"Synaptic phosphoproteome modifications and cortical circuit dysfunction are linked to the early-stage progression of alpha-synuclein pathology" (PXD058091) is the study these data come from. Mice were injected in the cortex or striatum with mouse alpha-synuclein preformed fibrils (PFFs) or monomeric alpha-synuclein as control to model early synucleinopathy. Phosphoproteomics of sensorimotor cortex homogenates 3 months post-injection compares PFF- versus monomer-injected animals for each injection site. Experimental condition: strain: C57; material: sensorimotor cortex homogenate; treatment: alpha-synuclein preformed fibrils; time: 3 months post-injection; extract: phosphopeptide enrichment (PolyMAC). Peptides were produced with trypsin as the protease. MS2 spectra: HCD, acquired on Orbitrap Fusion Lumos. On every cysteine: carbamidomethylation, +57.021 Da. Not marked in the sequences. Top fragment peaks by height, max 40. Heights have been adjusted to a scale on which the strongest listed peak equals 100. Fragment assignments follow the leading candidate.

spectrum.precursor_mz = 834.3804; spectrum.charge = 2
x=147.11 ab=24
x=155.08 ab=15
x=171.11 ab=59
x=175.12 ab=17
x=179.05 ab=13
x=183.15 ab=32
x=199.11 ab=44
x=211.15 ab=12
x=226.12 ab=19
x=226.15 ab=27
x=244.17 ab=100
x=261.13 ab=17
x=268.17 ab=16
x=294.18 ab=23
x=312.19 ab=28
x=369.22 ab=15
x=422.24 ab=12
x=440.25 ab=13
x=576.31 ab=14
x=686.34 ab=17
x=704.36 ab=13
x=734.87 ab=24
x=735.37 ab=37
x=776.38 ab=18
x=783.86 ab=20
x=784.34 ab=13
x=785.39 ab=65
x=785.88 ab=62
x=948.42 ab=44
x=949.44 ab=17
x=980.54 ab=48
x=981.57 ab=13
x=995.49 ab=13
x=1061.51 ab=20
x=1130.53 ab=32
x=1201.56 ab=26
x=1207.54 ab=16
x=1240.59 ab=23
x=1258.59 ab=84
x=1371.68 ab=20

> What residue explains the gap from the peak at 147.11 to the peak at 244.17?
Delta = 97.06; match: proline (P) (residue mass 97.05).

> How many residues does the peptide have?
It has 16 residues.

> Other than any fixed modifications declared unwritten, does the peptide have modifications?
Yes (phosphorylation on S6).

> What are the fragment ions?
y1 +K 147.11 | y2 +P 244.17 | y6 576.31 | y7 +Q 704.36 | y9 +DE 948.42 | y10 +L 1061.51 | y15++ 783.86 | b2 +TP 199.11 | b3 +L 312.19 | b4 +G 369.22 | b5 +A 440.25 | y2-H2O 226.15 | y7-H2O 686.34 | y11-H3PO4 1130.53 | y12-H3PO4 1201.56 | y13-H3PO4 1258.59 | y14-H3PO4 1371.68 | y15-H3PO4++ 734.87 | b3-H2O 294.18 | b5-H2O 422.24 | a2 171.11 | p-H3PO4++ 785.39 | internal PL-CO 183.15 | internal PL 211.15 | internal PLG 268.17 | y15-H3PO4++ 13C 735.37

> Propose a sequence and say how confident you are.
* TPLGAS(ph)LDEQSSGTPK 0.99

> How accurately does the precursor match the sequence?
Using the theoretical m/z of 834.3798, one obtains an error of +0.7 ppm.

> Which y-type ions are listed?
y1, y2, y6, y7, y9, y10 and y15.

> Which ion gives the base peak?
At m/z 244.17 the ion is y2, which denotes the last 2 residues (PK), charge 1+.

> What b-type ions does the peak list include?
b2, b3, b4 and b5.